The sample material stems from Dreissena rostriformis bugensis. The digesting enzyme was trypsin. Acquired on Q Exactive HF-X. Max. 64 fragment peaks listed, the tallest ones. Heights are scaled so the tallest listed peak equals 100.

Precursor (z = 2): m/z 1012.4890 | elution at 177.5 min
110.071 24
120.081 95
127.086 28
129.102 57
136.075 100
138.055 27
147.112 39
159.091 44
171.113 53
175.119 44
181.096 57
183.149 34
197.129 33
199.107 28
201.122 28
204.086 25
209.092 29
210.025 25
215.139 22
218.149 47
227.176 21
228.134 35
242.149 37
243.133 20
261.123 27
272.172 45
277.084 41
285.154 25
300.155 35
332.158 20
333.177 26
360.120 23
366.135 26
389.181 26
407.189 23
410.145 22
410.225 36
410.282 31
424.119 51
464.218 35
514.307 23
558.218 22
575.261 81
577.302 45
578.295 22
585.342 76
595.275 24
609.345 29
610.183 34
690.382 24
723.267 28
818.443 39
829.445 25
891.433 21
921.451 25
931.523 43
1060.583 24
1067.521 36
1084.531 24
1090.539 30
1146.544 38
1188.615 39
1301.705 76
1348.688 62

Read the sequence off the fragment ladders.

Precursor at m/z 1012.4890 and 2+, hence neutral mass 2022.963 Da.

Beginning at water plus a proton (19.018), read the y ions from the C-terminus:
y1 147.112: +128.094 = K
y2 218.149: +71.037 = A
y3 333.177: +115.028 = D
y4 464.218: +131.041 = M
y5 577.302: +113.084 = L/I
y6 690.382: +113.080 = L/I
y7 818.443: +128.061 = Q
y8 931.523: +113.080 = L/I
y9 1060.583: +129.060 = E
Between the last y ion and the whole peptide (MH+): 963.39 = an unread stretch

The b ladder begins at 1.007 (a proton) and is read from the N-terminus:
b2 277.084: +276.077 = a gap that may be E + M(+15.99) (this step gives no order)
b3 424.119: +147.035 = M(+15.99)
b? 610.183: +186.064 = a gap that may be W, or A + D, or E + G (this step gives no order)
b? 723.267: +113.084 = L/I

Across the two ladders, b 723.267 to the complement of y 1060.583: 241.13 = a gap that may be L/I + Q (this step gives no order)

These singly charged ions give only part of the sequence: [276.077 Da]M[Oxidation][186.064 Da]L[241.13 Da]ELQLLMDAK. Each L may be isoleucine.

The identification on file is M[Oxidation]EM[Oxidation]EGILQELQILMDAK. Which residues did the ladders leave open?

276.077 = M[Oxidation]E (calculated 276.078)
186.064 = EG (calculated 186.064)
241.13 = LQ (calculated 241.143)
Total: 2022.968 Da calculated, 2022.963 Da from the precursor.

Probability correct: 0.99
Labelled peaks:
y1-H2O+: 129.102
y1+: 147.112
y2-NH3+: 201.122
y2+: 218.149
b2+: 277.084
internal-EGI: 300.155
y3+: 333.177
b3-CH4SO+: 360.120
b3+: 424.119
y4+: 464.218
y5+: 577.302
b5+: 610.183
y6+: 690.382
b6+: 723.267
y7+: 818.443
y8+: 931.523
y9+: 1060.583
y10+: 1188.615
y11+: 1301.705